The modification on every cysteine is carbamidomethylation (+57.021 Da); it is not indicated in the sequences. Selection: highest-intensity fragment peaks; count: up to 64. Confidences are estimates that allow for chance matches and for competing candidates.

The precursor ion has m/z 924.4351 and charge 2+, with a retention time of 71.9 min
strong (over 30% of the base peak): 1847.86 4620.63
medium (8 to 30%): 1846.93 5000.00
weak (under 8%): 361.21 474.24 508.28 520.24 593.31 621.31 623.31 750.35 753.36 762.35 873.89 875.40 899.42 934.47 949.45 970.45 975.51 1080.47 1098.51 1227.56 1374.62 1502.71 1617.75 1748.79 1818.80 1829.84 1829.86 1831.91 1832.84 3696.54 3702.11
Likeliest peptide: VMDKFEQAFEDFDVK [99%]
Chemical formula: C84H122N18O27S
Bond coverage: 11 of 14
Protein: Uncharacterized protein (XAT740_LOCUS19827, A0A814R745)
Position in protein: 113-127
Peak assignments:
361.21	y3+
474.24	b4+
508.28	y4+
593.31	a5+
621.31	b5+
623.31	y5+
750.35	b6+
899.42	y7+
949.45	b8+
970.45	y8+
1098.51	y9+
1227.56	y10+
1374.62	y11+
1502.71	y12+
1617.75	y13+
1748.79	y14+
1847.86	parent+

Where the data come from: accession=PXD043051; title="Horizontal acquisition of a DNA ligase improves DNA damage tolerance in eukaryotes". Species of origin: Adineta vaga. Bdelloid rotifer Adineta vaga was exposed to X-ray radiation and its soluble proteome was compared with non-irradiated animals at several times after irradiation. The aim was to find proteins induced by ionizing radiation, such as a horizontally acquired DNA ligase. Conditions of this sample: material: whole animal soluble protein extract. Digestion was done with trypsin. Recorded on timsTOF Pro.